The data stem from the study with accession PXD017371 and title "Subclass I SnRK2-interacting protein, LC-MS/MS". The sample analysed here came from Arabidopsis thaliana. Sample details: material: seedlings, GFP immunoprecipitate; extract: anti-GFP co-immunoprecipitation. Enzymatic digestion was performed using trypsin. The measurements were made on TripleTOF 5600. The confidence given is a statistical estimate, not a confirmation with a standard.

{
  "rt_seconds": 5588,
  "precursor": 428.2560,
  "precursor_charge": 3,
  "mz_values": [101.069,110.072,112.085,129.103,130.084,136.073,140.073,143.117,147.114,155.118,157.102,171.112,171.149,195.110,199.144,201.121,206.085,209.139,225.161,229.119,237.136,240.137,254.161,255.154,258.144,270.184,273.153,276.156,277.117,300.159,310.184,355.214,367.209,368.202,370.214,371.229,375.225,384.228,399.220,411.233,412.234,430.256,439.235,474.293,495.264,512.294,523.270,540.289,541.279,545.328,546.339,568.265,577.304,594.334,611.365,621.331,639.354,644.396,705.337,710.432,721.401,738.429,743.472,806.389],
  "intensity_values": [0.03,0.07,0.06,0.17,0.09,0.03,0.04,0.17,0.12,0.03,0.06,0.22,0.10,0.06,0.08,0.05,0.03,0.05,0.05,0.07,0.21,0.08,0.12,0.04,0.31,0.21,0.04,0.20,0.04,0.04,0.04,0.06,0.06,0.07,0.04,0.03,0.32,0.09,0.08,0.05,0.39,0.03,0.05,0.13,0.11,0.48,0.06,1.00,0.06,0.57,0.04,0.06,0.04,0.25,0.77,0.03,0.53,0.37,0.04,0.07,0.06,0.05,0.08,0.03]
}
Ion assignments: y1 +K (147.114) | y2 +E (276.156) | y3 +V (375.225) | y4 +V (474.293) | y5 +A (545.328) | y6 +V (644.396) | y7 +V (743.472) | b2 +RP (254.161) | b3 +T (355.214) | b4 +G (412.234) | b5 +Q (540.289) | b6 +V (639.354) | b7 +V (738.429) | y1-H2O (129.103) | y1-NH3 (130.084) | y2-H2O (258.144) | b2-NH3 (237.136) | b5-NH3 (523.270) | b7-NH3 (721.401) | a5 (512.294) | a6 (611.365) | a7 (710.432) | internal-VA-CO (143.117) | internal-VA (171.112) | internal-VV-CO (171.149) | internal-VV (199.144) | internal-VE (229.119) | internal-VVA (270.184) | internal-GQVV (384.228)
Hits:
  RPTGQVVAVVEK (confidence 0.99)
Formula: C56H99N17O17; Theoretical neutral mass: 1281.7405 Da; Precursor mass error: +4.4 ppm; Intensity explained: 79%; Bonds covered: 10 of 11; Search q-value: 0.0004; Observed mass: 1281.746 Da; Residues the ladder does not order: R1-P2